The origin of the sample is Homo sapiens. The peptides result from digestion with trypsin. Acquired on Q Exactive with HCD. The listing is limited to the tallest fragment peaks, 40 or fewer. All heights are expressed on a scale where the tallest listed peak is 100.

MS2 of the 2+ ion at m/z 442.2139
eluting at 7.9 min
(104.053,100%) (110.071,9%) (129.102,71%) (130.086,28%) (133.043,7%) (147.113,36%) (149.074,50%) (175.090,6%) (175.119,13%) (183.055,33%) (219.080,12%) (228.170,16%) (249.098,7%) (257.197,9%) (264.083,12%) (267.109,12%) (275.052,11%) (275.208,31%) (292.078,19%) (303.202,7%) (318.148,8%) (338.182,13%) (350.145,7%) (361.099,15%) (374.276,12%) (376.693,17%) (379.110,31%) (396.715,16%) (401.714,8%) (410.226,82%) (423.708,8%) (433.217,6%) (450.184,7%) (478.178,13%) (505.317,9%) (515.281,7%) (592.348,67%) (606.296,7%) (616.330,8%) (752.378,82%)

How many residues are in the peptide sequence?
Residues: 7.

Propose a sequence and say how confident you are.
MC(+57.02)SMVKK, 0.99

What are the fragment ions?
104.053 is imm M | 752.378 is y6 | 129.102 is y1-H2O | 592.348 is y5 | 147.113 is y1 | 275.208 is y2 | 379.110 is b3 | 130.086 is y1-NH3 | 292.078 is b2 | 376.693 is y6²⁺ | 228.170 is int(VK) | 361.099 is b3-H2O | 478.178 is int(C(+57.02)SMV) | 374.276 is y3 | 264.083 is a2 | 219.080 is int(SM) | 505.317 is y4 | 257.197 is y2-H2O | 318.148 is int(SMV) | 133.043 is imm C(cam)

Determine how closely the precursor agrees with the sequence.
The expected m/z is 442.2136, making the error +0.8 ppm.